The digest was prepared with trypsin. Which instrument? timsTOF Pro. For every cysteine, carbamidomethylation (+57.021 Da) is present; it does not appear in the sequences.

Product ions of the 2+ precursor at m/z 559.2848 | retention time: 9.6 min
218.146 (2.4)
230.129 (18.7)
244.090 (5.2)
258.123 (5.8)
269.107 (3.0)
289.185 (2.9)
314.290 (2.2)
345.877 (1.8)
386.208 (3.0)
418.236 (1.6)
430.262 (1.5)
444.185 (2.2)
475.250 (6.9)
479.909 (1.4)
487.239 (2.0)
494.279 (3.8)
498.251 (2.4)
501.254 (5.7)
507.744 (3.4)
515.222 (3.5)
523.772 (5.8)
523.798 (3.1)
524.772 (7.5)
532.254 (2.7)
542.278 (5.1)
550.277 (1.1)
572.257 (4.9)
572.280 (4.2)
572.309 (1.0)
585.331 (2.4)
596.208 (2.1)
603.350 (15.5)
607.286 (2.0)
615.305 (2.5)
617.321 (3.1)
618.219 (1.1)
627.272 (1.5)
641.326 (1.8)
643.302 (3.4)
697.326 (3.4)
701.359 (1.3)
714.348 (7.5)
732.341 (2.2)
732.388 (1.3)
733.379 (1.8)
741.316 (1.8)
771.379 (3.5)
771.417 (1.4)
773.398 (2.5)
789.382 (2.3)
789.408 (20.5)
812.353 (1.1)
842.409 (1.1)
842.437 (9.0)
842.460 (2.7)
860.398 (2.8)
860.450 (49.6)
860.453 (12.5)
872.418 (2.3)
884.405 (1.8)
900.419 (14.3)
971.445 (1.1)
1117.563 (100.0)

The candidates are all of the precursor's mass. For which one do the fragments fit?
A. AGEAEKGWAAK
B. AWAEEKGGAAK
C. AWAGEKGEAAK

C
Matched fragment ions of the b and y series: 7 for A, 8 for B and 13 for C.

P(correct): 99%
Explained peaks: {"y2": 218.146, "y3": 289.185, "y4": 418.236, "y5": 475.250, "y6": 603.350, "y7": 732.388, "y8": 789.408, "y9": 860.450, "y10++": 523.772, "b2": 258.123, "b5": 515.222, "b9": 900.419, "b10": 971.445, "y6-H2O": 585.331, "y8-H2O++": 386.208, "y9-H2O": 842.437, "b8-NH3": 812.353, "a2": 230.129, "a9": 872.418, "p-H2O++": 550.277, "p": 1117.563, "internal WAGE": 444.185}